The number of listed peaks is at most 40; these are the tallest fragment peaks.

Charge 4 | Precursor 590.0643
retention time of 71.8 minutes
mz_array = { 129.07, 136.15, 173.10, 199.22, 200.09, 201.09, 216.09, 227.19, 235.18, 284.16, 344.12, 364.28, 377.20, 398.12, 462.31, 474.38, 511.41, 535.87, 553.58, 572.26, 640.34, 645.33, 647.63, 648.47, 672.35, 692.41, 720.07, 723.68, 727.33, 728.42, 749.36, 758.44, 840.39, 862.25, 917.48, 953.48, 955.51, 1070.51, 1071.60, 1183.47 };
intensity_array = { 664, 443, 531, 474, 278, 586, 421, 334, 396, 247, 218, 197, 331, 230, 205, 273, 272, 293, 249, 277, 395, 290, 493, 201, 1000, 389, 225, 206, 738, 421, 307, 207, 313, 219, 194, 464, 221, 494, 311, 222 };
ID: LSQYLKEIAQLDDLSELNHK
Chance of being right: 99%
Alternatives: nothing close
Molecular formula: C104H169N27O35; Theoretical neutral mass: 2356.2274 Da; Backbone bonds with an ion: 10 of 19; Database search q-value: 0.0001; Observed mass: 2356.228 Da; Order not shown by the fragments: L1-S2, Q3-Q10, H19-K20
Annotation:
- y2, 284.16
- y3, 398.12
- y4, 511.41
- y5, 640.34
- y6, 727.33
- y6++, 364.28
- y7, 840.39
- y8, 955.51
- y9, 1070.51
- y9++, 535.87
- y10, 1183.47
- y18+++, 720.07
- b2, 201.09
- y1-H2O, 129.07
- a2, 173.10
- imm(Y), 136.15
- y6 M+1, 728.42
- y9 M+1, 1071.60

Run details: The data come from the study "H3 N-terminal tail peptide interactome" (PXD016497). Sample organism: Xenopus laevis. Sample details: material: egg extract; extract: biotinylated H3.3 N-terminal tail peptide pull-down, streptavidin beads. Protease used: trypsin. Note that the data were acquired on Orbitrap Fusion with HCD fragmentation. Fragments were measured at unit resolution, so match them within 0.5 m/z.